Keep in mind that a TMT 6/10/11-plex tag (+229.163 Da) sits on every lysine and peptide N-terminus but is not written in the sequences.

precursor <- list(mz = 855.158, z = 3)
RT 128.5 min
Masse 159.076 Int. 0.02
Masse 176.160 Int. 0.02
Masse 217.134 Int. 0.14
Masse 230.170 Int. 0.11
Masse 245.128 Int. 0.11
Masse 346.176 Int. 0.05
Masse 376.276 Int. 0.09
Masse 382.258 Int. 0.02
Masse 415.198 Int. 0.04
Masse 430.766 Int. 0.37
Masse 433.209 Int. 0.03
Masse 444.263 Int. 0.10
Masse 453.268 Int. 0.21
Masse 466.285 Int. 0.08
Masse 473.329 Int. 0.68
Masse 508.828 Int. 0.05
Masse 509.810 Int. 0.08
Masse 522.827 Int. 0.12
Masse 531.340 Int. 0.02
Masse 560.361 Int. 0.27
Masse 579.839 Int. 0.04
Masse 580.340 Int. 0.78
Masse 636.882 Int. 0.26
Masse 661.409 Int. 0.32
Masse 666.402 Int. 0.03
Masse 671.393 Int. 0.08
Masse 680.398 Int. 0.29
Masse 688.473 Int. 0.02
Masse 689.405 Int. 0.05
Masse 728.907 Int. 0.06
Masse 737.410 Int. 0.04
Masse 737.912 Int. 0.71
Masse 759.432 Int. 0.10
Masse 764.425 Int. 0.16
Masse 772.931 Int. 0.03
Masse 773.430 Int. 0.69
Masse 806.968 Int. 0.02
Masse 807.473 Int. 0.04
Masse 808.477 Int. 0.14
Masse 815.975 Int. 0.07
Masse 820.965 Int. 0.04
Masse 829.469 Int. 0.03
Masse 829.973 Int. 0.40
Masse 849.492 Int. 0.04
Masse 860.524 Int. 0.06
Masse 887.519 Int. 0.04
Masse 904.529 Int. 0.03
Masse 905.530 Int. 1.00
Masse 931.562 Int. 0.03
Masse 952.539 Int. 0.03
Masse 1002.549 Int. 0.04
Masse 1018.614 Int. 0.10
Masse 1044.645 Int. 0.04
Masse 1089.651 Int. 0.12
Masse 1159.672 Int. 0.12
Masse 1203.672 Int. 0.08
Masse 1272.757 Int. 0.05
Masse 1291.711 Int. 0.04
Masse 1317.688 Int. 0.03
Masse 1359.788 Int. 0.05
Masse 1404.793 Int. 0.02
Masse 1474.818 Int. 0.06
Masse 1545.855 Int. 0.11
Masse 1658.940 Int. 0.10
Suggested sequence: TKGDAIDLSN(deam)ALPFTSPK
Confidence: very high, 99%
Modified residues: deamidation on N10
Intensity explained: 91%
Backbone bonds with an ion: 15 of 17
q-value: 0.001
Neutral mass: 2562.452 Da
Ions assigned: 905.530 -> y6 | 580.340 -> b7(2+) | 737.912 -> b10(2+) | 773.430 -> b11(2+) | 473.329 -> y2 | 829.973 -> b12(2+) | 430.766 -> b4(2+) | 661.409 -> y4 | 680.398 -> b9(2+) | 560.361 -> y3 | 636.882 -> b8(2+) | 453.268 -> y6(2+) | 764.425 -> b11-H2O(2+) | 217.134 -> int. PF-CO | 808.477 -> y5 | 1089.651 -> y8 | 1159.672 -> b7 | 522.827 -> b6(2+) | 1545.855 -> b11 | 245.128 -> int. PF | 230.170 -> tag ion | 444.263 -> y6-H2O(2+) | 1018.614 -> y7 | 1658.940 -> b12 | 376.276 -> y1 | 671.393 -> b9-H2O(2+) | 509.810 -> y7(2+) | 466.285 -> b5(2+) | 1474.818 -> b10 | 728.907 -> b10-H2O(2+) | 860.524 -> b4 | 346.176 -> int. PFT | 1359.788 -> b9 | 1272.757 -> b8 | 887.519 -> y6-H2O | 820.965 -> b12-H2O(2+) | 1291.711 -> y10 | 1044.645 -> b6 | 1002.549 -> b15(2+) | 931.562 -> b5 | 433.209 -> int. PFTS | 1404.793 -> y11 | 688.473 -> b2

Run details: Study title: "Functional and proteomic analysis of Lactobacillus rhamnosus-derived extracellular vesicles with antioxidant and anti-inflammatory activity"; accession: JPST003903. The sample comes from Lacticaseibacillus rhamnosus. The study compares the proteomes of naturally secreted extracellular vesicles (EVs) and artificially generated cell-derived vesicles (CDVs) from a water kefir isolate of Lactobacillus rhamnosus. The vesicle types were also compared in antioxidant and anti-inflammatory cell assays. Six samples were TMT 6-plex labelled and pooled into one LC-MS/MS run. Digest: trypsin. Fragmentation method: HCD.